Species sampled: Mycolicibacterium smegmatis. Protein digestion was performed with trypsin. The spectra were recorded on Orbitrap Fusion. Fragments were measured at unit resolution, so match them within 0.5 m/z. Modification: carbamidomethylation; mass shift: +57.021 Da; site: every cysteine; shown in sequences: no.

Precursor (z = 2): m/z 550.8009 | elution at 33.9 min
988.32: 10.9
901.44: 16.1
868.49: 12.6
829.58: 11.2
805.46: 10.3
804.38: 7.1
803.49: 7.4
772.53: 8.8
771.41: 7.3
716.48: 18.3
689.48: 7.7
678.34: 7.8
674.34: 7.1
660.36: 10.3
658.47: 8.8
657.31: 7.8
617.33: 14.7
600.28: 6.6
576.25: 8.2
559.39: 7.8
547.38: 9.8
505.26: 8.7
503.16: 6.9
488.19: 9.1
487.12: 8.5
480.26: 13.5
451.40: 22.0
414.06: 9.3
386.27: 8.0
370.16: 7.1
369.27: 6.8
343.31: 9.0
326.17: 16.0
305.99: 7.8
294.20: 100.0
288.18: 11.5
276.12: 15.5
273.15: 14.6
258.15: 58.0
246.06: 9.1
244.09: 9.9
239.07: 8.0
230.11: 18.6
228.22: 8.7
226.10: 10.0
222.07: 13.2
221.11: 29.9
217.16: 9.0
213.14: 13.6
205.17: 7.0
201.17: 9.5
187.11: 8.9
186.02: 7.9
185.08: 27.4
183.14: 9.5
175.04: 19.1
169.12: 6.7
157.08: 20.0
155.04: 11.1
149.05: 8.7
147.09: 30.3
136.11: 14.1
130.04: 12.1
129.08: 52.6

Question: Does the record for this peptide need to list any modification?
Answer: Nope.

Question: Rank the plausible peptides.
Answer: AGAPDLAVATSK
Confidence: very strong

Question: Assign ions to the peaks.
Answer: 129.08 is b(2), 147.09 is y(1), 451.40 is y(9)^2, 901.44 is y(9), 488.19 is y(5)-17, 217.16 is y(2)-17, 505.26 is y(5), 576.25 is y(6), 559.39 is y(6)-17, 678.34 is b(8)-17, 689.48 is y(7)

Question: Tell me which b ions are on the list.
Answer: b2.

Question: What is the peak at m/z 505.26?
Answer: Ion: y(5). m/z: 505.26. Corresponds to the last 5 residues (VATSK), charge 1+.

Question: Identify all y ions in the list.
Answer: y1, y5, y6, y7 and y9.

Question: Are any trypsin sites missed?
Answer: None were missed.